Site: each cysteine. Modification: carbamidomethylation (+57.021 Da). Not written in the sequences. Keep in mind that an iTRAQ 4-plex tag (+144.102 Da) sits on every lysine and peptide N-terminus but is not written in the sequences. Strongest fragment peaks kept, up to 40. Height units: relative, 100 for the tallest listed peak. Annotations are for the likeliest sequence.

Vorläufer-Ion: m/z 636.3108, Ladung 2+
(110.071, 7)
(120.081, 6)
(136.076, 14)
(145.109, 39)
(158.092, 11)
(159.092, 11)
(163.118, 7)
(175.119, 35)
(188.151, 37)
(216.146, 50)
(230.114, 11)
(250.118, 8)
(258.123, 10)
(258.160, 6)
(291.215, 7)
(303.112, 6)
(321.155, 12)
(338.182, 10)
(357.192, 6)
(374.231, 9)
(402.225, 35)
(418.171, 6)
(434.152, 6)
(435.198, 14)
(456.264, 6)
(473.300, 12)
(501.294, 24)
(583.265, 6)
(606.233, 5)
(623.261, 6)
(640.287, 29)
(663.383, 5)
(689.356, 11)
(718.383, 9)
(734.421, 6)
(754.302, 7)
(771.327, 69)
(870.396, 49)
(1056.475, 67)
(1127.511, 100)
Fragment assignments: immonium Y (136.076), intact tag (145.109), y1-NH3 (158.092), immonium W (159.092), y1 (175.119), a1 (188.151), b1 (216.146), int. GMN (303.112), y2-NH3 (321.155), y2 (338.182), a2 (374.231), b2 (402.225), int. MGMN (434.152), y3-NH3 (435.198), a3 (473.300), b3 (501.294), y4 (583.265), y5-NH3 (623.261), y5 (640.287), b5 (689.356), y6-NH3 (754.302), y6 (771.327), y7 (870.396), y8 (1056.475)
Best hit: AWVMGMNYR
Match confidence: 99%
Bond coverage: 7 of 8
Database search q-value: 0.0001
Protein: Ciliary microtubule inner protein 2A (Cimip2a, Q9D4K5)
Taxon: Mus musculus
Observed mass: 1270.607 Da
Cleavage: one end was not made by the enzyme

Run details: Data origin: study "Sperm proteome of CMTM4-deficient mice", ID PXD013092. Sample source (organism): Mus musculus. Experimental condition: material: sperm; itraq mix: Cmtm4 knockout and wild type. The protease used was trypsin. Spectra were acquired on Q Exactive.